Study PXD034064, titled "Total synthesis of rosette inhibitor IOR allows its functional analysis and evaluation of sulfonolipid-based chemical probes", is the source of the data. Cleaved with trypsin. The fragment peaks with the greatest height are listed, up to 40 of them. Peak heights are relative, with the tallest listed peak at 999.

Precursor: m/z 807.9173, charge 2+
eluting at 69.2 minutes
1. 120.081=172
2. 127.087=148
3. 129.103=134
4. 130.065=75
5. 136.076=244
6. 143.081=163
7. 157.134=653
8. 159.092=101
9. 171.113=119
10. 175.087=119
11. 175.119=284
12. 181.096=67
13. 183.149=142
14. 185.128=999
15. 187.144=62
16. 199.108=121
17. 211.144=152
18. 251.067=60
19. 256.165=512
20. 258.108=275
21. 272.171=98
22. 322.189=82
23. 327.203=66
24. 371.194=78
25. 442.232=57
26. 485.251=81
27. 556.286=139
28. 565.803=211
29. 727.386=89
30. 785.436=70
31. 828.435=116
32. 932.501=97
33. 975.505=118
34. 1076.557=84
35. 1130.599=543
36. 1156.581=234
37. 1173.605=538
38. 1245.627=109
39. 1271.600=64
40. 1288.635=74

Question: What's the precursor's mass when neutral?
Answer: The expression (m/z − 1.00728) × 2 evaluates to 1613.820 Da.

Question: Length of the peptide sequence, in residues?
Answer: 14 residues.

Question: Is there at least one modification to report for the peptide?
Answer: Yes, the peptide is modified: carbamylation on K10.

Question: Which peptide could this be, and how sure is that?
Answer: ALAADPTFTK[+43.0058]AYFR
Conf.: good

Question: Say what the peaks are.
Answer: b2 185.128, a2 157.134, b11 1130.599, y9 1173.605, b3 256.165, y1 175.119, internal AAD 258.108, imm(Y) 136.076, y9-NH3 1156.581, b11²⁺ 565.803, imm(F) 120.081, internal AA 143.081, y4 556.286, internal PT 199.108, internal PT-CO 171.113, y7 975.505, y6 828.435, y5 727.386, y8 1076.557, y2 322.189, y3 485.251, internal LAAD 371.194, y10 1288.635, internal PT-H2O 181.096, b4 327.203, y10-NH3 1271.600, b5 442.232

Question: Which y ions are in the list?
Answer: y1, y2, y3, y4, y5, y6, y7, y8, y9 and y10.

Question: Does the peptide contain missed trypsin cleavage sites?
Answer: No missed cleavages.

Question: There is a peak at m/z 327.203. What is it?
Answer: m/z 327.203, ion b4, the first 4 residues (ALAA), charge 1+.

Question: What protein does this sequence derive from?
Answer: Uncharacterized protein (PTSG_12496, F2UF14, Salpingoeca rosetta), residues 512 to 525.